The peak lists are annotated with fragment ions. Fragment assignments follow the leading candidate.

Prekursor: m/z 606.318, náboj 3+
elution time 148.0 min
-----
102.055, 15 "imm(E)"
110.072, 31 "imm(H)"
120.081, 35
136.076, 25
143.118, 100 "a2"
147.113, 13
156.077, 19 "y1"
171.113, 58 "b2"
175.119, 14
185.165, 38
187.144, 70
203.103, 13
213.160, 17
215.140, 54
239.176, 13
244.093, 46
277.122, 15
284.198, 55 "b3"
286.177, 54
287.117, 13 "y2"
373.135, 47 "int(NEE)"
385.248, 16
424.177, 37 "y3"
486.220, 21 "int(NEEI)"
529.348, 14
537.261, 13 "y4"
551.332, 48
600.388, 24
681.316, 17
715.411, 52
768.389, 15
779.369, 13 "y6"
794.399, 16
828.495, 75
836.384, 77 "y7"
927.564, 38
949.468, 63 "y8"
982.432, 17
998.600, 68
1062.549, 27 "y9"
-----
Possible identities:
1) GLLVNEEILGNQIHMH, 99%
Mods: none | Molecular formula: C79H129N23O24S | Monoisotopic mass: 1815.9302 Da | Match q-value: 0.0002 | Residues whose order the peaks leave open: G1-L2, V4-E7, N11-Q12

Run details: Conditions of this sample: organism: Gallus gallus; fraction: high-pH fraction 7. Digestion of the proteins employed trypsin. The instrument was Q Exactive, and the fragmentation method was HCD.